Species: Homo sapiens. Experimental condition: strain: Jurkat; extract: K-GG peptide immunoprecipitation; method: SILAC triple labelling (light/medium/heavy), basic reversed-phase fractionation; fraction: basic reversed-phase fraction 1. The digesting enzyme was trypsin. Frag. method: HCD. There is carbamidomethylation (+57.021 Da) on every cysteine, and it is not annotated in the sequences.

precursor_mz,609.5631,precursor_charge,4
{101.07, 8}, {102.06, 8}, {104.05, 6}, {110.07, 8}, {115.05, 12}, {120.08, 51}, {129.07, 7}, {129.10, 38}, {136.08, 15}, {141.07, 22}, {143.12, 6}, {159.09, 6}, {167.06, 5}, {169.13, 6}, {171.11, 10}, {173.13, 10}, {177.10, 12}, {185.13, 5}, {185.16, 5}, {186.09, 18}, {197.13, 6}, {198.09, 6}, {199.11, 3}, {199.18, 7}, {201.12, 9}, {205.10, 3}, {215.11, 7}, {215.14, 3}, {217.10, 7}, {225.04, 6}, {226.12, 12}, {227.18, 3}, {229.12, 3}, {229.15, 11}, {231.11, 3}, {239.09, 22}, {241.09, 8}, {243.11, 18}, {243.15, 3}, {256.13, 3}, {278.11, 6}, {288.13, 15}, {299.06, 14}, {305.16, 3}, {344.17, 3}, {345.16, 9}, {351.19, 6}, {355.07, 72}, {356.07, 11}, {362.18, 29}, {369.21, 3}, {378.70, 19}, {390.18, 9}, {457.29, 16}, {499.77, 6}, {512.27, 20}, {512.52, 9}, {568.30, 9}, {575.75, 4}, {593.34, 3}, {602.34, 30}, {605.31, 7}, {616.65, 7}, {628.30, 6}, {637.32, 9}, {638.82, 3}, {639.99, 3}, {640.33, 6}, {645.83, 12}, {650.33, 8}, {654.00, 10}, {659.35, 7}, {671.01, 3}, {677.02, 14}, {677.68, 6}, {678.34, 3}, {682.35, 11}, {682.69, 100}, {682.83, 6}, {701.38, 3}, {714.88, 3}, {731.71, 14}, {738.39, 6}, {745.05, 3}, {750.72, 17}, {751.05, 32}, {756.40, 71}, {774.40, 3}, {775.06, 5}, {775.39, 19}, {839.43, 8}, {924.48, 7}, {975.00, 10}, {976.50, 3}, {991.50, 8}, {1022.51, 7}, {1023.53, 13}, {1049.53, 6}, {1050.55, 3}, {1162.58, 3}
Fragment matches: 101.07 GA-CO internal | 104.05 imm M | 115.05 b2 | 120.08 imm F | 129.07 GA internal | 129.10 y1-H2O | 143.12 GL-CO internal | 159.09 imm W | 171.11 GL internal | 177.10 GF-CO internal | 186.09 b3 | 199.11 PT internal | 205.10 GF internal | 215.11 a4 | 243.11 b4 | 243.15 NK internal | 256.13 PTG internal | 362.18 a5 | 369.21 PTGL internal | 378.70 y7 2+ | 390.18 b5 | 457.29 y4 | 499.77 y9 2+ | 605.31 parent-NH3 4+ | 616.65 y16 3+ | 638.82 y11 2+ | 650.33 y17 3+ | 659.35 y6 | 682.35 y12 2+ | 682.69 y18 3+ | 731.71 y19 3+ | 738.39 y7-H2O | 750.72 y20 3+ | 751.05 y20 3+ 13C | 756.40 y7 | 774.40 y21 3+ | 775.39 y13 2+ | 839.43 y14 2+ | 924.48 y16 2+ | 975.00 y17 2+ | 1023.53 y18 2+
Call: GGAGFPTGLKWSFMNKPSDGRPK, firm
Modified residues: none | Molecular formula: C110H167N31O30S | Calculated monoisotopic mass: 2434.2216 Da | Precursor error: +0.7 ppm | Share of listed intensity explained: 55% | Organism: Homo sapiens | Stretches of unproven order: G8-L9, F13-M14, N15-K16, S18-D19, G20-K23